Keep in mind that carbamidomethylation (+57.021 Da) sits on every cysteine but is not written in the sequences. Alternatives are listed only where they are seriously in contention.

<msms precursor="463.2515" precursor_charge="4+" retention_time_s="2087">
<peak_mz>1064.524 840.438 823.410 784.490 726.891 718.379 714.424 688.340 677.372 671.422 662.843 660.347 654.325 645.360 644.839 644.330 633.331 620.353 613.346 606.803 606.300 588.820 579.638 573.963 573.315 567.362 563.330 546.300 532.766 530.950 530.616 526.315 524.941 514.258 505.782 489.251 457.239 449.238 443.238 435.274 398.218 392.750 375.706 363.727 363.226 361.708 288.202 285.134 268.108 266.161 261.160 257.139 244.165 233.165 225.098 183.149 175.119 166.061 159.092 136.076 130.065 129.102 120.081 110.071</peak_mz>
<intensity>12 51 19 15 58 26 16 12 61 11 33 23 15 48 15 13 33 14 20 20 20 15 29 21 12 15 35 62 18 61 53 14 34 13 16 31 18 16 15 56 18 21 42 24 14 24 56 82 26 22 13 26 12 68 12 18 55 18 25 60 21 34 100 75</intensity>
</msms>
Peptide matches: {"LFHKLFSHYNQFIR": "99%"}
Modifications: none; Elemental formula: C90H128N24O19; Monoisotopic mass: 1848.9788 Da; Precursor mass error: -1.0 ppm; Share of listed intensity explained: 68%; Cleavages seen: 13 of 13; Measured neutral mass: 1848.977 Da; Order not fixed by the main ion series: none
Peak identities: 110.071 is immonium H | 120.081 is immonium F | 136.076 is immonium Y | 175.119 is y1 | 225.098 is int(SH) | 233.165 is a2 | 257.139 is int(FH-CO) | 261.160 is b2 | 266.161 is int(HK) | 285.134 is int(FH) | 288.202 is y2 | 398.218 is b3 | 435.274 is y3 | 489.251 is y7++ | 505.782 is b8++ | 526.315 is b4 | 530.616 is y12+++ | 530.950 is y12+++ isotope | 532.766 is y8++ | 546.300 is y4-NH3 | 563.330 is y4 | 579.638 is y13+++ | 606.300 is y9++ | 606.803 is y9++ isotope | 644.330 is b10++ | 654.325 is y10-NH3++ | 660.347 is y5-NH3 | 662.843 is y10++ | 677.372 is y5 | 718.379 is y11-NH3++ | 726.891 is y11++ | 823.410 is y6-NH3 | 840.438 is y6 | 1064.524 is y8

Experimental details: Sample details: run type: standard. Fragmentation technique: HCD. Sample: chemically synthesised peptides.